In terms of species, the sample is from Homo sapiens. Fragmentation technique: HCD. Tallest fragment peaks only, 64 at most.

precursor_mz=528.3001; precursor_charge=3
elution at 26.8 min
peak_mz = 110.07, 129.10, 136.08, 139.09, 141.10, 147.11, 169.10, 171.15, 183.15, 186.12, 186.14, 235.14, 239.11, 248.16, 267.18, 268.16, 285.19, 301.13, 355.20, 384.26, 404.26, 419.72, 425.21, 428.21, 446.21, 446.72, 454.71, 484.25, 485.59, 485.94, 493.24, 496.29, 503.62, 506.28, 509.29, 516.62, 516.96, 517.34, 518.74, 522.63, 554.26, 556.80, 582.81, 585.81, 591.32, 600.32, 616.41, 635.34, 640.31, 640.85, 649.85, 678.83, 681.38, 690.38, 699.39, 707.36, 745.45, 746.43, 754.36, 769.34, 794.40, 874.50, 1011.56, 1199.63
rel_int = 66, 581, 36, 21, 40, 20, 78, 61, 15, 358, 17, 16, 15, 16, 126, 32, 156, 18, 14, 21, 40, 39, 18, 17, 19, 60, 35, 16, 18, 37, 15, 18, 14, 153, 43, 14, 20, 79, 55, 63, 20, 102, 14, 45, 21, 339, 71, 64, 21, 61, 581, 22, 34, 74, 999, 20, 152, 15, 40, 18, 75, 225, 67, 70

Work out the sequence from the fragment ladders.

Converting the precursor at m/z 528.3001 (3+) to neutral mass gives 1581.878 Da.

y series, read from the C-terminus, beginning at water plus a proton (19.018):
y1 147.11: +128.09 = K
y2 248.16: +101.05 = T
y3 404.26: +156.10 = R
y4 517.34: +113.08 = L/I
y5 616.41: +99.07 = V
y6 745.45: +129.04 = maybe E
y7 874.50: +129.05 = E
y8 1011.56: +137.06 = H
y10 1199.63: +188.07 = a mass that would fit G + M, or S + T
From the last y ion to the whole peptide (MH+): 383.26 = a gap that this step does not resolve

Series: b; read from: N-terminus; start: a proton (1.007):
b2 186.12: +185.11 = a mass that would fit G + K
b3 285.19: +99.07 = V
b4 384.26: +99.07 = V

Putting the steps together: <185.11>VV<188.07>HE<129.04>VLRTK. This is not a full sequence. I and L are not distinguished.

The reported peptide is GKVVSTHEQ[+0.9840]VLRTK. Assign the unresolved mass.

GK accounts for the 185.11 gap (calc. 185.116).
ST accounts for the 188.07 gap (calc. 188.080).
Q[+0.9840] accounts for the 129.04 gap (calc. 129.043).
The whole peptide comes to 1581.884 Da, against 1581.878 measured.

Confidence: near certain, 99%
Marked peaks:
* 699.39 = y12(2+)
* 129.10 = y1-H2O
* 649.85 = y11(2+)
* 186.12 = b2
* 600.32 = y10(2+)
* 874.50 = y7
* 285.19 = b3
* 506.28 = y8(2+)
* 745.45 = y6
* 267.18 = b3-H2O
* 556.80 = y9(2+)
* 517.34 = y4
* 169.10 = b2-NH3
* 690.38 = y12-H2O(2+)
* 616.41 = y5
* 1199.63 = y10
* 1011.56 = y8
* 110.07 = H immonium
* 522.63 = precursor-NH3(3+)
* 640.85 = y11-H2O(2+)
* 509.29 = y13(3+)
* 404.26 = y3
* 419.72 = b8(2+)
* 268.16 = b3-NH3
* 384.26 = b4
* 591.32 = y10-H2O(2+)
* 147.11 = y1
* 425.21 = int VSTH
* 248.16 = y2
* 484.25 = b9(2+)
* 239.11 = int TH
* 355.20 = b7(2+)